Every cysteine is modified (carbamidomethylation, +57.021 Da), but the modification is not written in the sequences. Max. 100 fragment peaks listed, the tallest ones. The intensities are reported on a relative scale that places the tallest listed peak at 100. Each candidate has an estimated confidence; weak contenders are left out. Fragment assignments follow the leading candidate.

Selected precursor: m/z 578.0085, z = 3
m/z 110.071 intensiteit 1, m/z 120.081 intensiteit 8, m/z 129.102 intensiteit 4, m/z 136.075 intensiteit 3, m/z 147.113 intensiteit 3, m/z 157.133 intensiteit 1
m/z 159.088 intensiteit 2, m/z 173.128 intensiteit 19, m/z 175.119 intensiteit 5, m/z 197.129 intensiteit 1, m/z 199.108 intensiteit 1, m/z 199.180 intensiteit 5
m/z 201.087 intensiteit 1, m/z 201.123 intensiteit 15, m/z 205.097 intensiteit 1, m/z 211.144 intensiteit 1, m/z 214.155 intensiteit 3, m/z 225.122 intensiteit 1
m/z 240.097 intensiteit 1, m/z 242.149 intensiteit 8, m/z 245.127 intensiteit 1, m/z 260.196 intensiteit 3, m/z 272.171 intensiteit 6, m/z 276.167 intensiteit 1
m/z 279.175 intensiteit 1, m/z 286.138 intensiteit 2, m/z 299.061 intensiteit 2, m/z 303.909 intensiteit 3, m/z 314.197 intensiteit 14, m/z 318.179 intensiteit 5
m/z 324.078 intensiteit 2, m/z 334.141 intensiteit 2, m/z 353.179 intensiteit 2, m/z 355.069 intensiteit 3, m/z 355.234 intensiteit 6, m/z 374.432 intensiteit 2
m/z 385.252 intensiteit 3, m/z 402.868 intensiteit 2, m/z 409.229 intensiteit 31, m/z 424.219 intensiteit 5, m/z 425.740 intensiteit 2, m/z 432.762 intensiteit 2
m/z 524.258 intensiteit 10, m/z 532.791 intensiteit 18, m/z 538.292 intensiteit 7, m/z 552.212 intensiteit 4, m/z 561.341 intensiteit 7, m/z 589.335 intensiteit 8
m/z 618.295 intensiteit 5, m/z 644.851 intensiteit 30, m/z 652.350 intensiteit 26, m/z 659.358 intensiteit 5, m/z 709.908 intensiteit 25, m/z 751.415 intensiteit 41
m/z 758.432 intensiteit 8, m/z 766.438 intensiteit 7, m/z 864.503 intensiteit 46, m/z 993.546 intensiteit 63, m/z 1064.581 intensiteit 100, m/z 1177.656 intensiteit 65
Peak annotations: imm. H 110.071, a2 173.128, y1 175.119, int. AE 201.087, b2 201.123, int. LQ-28 214.155, int. LQ 242.149, y2 272.171, int. LLQ 355.234, y3 409.229, y4 524.258, y9^2 532.791, y10^2 589.335, y11-17^2 644.851, y5 652.350, y12^2 709.908, y6 751.415, y7 864.503, y8 993.546, y9 1064.581, y10 1177.656
Assignment: SLLLQLAEIVKDHPR
Reliability: 99%
Alternative assignments: none found
Modifications: none; Molecular formula: C78H134N22O22; Calculated monoisotopic mass: 1731.0043 Da; Precursor mass error: -0.4 ppm; Backbone bonds with an ion: 12 of 14; Precursor neutral mass: 1731.004 Da; Order not fixed by the main ion series: S1-L2, L4-Q5

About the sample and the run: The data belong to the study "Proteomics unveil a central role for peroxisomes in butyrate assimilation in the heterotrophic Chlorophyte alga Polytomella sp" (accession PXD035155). Taxon: Polytomella sp. SAG 198.80. Sample details: strain: SAG 198.80; material: cells; medium: HBP medium with butyrate (1 gC/L); time: exponential growth phase. Enzyme: trypsin. Note that the instrument was Q Exactive HF.